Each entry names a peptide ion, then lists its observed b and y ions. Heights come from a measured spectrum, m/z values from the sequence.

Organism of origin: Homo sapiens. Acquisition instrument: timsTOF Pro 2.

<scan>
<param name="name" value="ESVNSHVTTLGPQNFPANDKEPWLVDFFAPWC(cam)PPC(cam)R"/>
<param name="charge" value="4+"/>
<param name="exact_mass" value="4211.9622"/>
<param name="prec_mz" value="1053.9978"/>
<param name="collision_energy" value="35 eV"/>
<mz>432.202 486.713 522.231 529.255 669.300 689.286 726.813 806.392 875.365 955.448 972.418 974.455 1043.455 1068.532 1133.540 1190.523 1375.138 1438.696 1452.619</mz>
<y>0.73 0.82 0.63 1.00 0.52 0.59 0.70 0.63 0.51 0.42 0.75 0.58 0.46 0.34 0.08 0.30 0.67 0.69 0.06</y>
<label>"y3" "y7^2+" "y8^2+" "y4" "y10^2+" "y5" "y11^2+" "b15^2+" "y6" "b9" "y7" "y15^2+" "y8" "b10" "b21^2+" "y9" "y22^2+" "b26^2+" "y11"</label>
</scan>

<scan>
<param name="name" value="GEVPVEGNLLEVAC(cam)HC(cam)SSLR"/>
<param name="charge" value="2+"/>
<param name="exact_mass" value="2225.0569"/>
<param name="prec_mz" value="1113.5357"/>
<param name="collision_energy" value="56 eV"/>
<mz>286.140 462.267 482.261 611.304 622.298 668.325 759.357 782.368 919.387 990.424 1089.493 1218.535 1331.620</mz>
<y>1.00 0.66 0.75 0.76 0.96 0.51 0.48 0.80 0.41 0.70 0.60 0.80 0.53</y>
<label>"b3" "y4" "b5" "b6" "y5" "b7" "y6" "b8" "y7" "y8" "y9" "y10" "y11"</label>
</scan>

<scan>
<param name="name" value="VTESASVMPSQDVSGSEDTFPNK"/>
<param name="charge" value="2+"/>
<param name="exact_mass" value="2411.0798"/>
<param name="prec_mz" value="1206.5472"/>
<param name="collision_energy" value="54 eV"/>
<mz>358.208 488.235 575.267 805.376 937.426 1081.480</mz>
<y>0.10 0.46 0.30 0.73 0.68 1.00</y>
<label>"y3" "b5" "b6" "b8" "y8" "y10"</label>
</scan>

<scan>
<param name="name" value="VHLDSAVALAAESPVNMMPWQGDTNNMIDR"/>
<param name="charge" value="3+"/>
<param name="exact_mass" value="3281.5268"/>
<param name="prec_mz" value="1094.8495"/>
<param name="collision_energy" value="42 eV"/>
<mz>489.274 524.793 582.259 623.315 632.830 648.313 722.383 723.825 730.891 762.356 787.912 793.420 853.433 863.404 906.504 911.887 918.953 961.421 977.541 978.431 1009.948 1035.452 1048.579 1053.464 1124.548 1264.653 1349.590 1361.706 1446.643</mz>
<y>0.14 0.56 0.91 0.26 0.65 0.23 0.19 0.90 0.51 0.37 0.58 0.29 0.63 0.31 0.36 0.32 1.00 0.23 0.29 0.04 0.43 0.26 0.22 0.18 0.31 0.39 0.23 0.28 0.13</y>
<label>"b10^2+" "b11^2+" "y10^2+" "b6" "b13^2+" "y5" "b7" "y12^2+" "b15^2+" "y6" "b16^2+" "b8" "b17^2+" "y7" "b9" "y15^2+" "b18^2+" "y16^2+" "b10" "y8" "y17^2+" "y9" "b11" "y18^2+" "b21^2+" "b13" "y11" "b14" "y12"</label>
</scan>

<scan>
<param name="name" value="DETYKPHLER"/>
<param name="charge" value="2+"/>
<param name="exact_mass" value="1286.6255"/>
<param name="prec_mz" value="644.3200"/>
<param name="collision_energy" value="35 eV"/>
<mz>245.077 346.124 417.246 554.305 651.357 779.452 942.516</mz>
<y>0.17 0.41 0.37 0.25 1.00 0.22 0.28</y>
<label>"b2" "b3" "y3" "y4" "y5" "y6" "y7"</label>
</scan>

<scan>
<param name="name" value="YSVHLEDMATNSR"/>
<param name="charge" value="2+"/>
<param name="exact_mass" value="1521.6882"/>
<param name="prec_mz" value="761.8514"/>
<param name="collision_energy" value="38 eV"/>
<mz>487.230 548.279 600.314 679.319 794.346 923.389 1036.473 1173.532 1272.600</mz>
<y>0.54 0.23 1.00 0.87 0.68 0.46 0.29 0.33 0.12</y>
<label>"b4" "y5" "b5" "y6" "y7" "y8" "y9" "y10" "y11"</label>
</scan>

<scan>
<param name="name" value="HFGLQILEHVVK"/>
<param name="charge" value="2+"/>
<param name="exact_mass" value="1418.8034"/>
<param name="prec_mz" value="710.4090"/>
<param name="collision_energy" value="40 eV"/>
<mz>246.181 285.135 342.156 345.250 455.240 482.309 583.299 611.351 696.383 724.435 809.467 837.519 938.509 965.578 1075.568 1078.662 1135.683 1174.637 1282.752</mz>
<y>0.25 0.33 0.24 0.23 0.29 1.00 0.61 0.26 0.73 0.22 0.37 0.47 0.27 0.27 0.12 0.17 0.19 0.23 0.40</y>
<label>"y2" "b2" "b3" "y3" "b4" "y4" "b5" "y5" "b6" "y6" "b7" "y7" "b8" "y8" "b9" "y9" "y10" "b10" "y11"</label>
</scan>

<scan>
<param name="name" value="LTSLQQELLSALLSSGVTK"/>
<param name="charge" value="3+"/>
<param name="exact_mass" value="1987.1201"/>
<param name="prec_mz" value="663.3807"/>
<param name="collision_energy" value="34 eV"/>
<mz>491.282 543.314 578.314 671.372 691.398 800.415 804.483 875.520 913.499 962.552 1026.583 1075.636 1317.762</mz>
<y>1.00 0.53 0.31 0.86 0.30 0.67 0.62 0.25 0.38 0.63 0.05 0.07 0.31</y>
<label>"y5" "b5" "y6" "b6" "y7" "b7" "y8" "y9" "b8" "y10" "b9" "y11" "y13"</label>
</scan>

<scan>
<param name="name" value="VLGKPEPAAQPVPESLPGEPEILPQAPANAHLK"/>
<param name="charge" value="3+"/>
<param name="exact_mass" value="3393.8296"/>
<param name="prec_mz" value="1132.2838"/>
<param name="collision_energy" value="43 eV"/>
<mz>496.282 523.791 580.333 750.426 750.906 807.448 821.463 863.499 891.481 949.007 949.521 991.539 991.557 1046.574 1104.587 1118.597 1175.139 1187.678 1202.647 1287.694 1498.838 1499.798 1613.890</mz>
<y>0.73 1.00 0.60 0.84 0.20 0.63 0.49 0.52 0.91 0.46 0.80 0.47 0.45 0.44 0.98 0.51 0.33 0.67 0.60 0.79 0.41 0.83 0.10</y>
<label>"b10^2+" "y10^2+" "y11^2+" "y7" "b15^2+" "b16^2+" "y8" "b9" "y17^2+" "b19^2+" "y9" "y19^2+" "b10" "y10" "y21^2+" "b22^2+" "b23^2+" "b12" "y23^2+" "b25^2+" "y14" "b30^2+" "b16"</label>
</scan>

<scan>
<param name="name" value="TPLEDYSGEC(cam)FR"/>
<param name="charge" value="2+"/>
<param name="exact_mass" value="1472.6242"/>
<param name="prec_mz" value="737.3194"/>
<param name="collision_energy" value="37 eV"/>
<mz>441.234 482.218 556.261 611.261 668.282 755.314 806.357 918.377 1033.404 1162.447 1275.531 1299.520 1372.584</mz>
<y>0.55 0.21 0.86 0.39 0.54 0.45 0.35 1.00 0.38 0.84 0.34 0.65 0.70</y>
<label>"b4" "y3" "b5" "y4" "y5" "y6" "b7" "y7" "y8" "y9" "y10" "b11" "y11"</label>
</scan>

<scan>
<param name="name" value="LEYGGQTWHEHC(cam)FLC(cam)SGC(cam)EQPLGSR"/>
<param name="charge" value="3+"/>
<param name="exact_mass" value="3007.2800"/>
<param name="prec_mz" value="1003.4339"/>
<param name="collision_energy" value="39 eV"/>
<mz>319.172 463.219 529.309 657.368 682.308 749.346 786.410 823.346 879.888 946.441 1003.420 1003.463 1037.438 1090.495 1181.001 1250.525 1363.609</mz>
<y>0.60 0.51 0.52 0.41 0.38 0.36 0.44 0.64 0.81 0.15 1.00 0.31 0.30 0.41 0.50 0.24 0.29</y>
<label>"y3" "b4" "y5" "y6" "y12^2+" "b7" "y7" "b13^2+" "b14^2+" "y8" "b16^2+" "y9" "y17^2+" "y10" "y19^2+" "y11" "y12"</label>
</scan>

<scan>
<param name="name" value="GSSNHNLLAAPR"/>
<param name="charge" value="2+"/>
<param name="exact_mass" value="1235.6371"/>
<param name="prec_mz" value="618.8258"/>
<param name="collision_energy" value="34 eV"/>
<mz>414.246 483.195 527.330 597.238 640.414 710.322 754.457 823.406 891.516 894.443 965.480 1005.559 1092.591</mz>
<y>0.64 0.25 1.00 0.48 0.32 0.29 0.99 0.34 0.36 0.18 0.16 0.30 0.38</y>
<label>"y4" "b5" "y5" "b6" "y6" "b7" "y7" "b8" "y8" "b9" "b10" "y9" "y10"</label>
</scan>

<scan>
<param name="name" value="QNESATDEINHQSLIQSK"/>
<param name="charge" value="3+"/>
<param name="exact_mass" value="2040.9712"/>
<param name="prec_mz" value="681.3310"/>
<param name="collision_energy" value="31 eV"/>
<mz>362.203 470.764 648.849 675.404 706.362 756.886 792.405 803.462 835.921 900.442 940.521 957.464</mz>
<y>0.39 0.58 0.58 0.30 0.58 0.52 1.00 0.54 0.98 0.74 0.22 0.48</y>
<label>"y3" "y8^2+" "y11^2+" "y6" "y12^2+" "y13^2+" "y14^2+" "y7" "y15^2+" "y16^2+" "y8" "y17^2+"</label>
</scan>

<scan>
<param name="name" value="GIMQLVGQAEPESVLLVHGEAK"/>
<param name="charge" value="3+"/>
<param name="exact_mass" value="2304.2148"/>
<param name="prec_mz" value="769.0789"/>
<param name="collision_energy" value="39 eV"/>
<mz>218.150 302.153 347.193 404.214 430.212 541.273 543.296 639.856 640.341 642.364 699.386 739.896 753.425 803.925 832.436 866.509 881.970 938.512 965.578 1002.542 1027.524 1052.610 1068.062 1124.604 1181.652 1278.705 1407.748</mz>
<y>0.78 0.79 0.33 0.63 0.74 0.48 0.49 0.49 0.27 0.53 1.00 0.48 0.44 0.46 0.53 0.34 0.41 0.26 0.49 0.56 0.43 0.40 0.63 0.36 0.33 0.51 0.34</y>
<label>"y2" "b3" "y3" "y4" "b4" "y5" "b5" "y12^2+" "y6" "b6" "b7" "y14^2+" "y7" "y15^2+" "y16^2+" "y8" "y17^2+" "y18^2+" "y9" "y19^2+" "b10" "y10" "y20^2+" "y21^2+" "y11" "y12" "y13"</label>
</scan>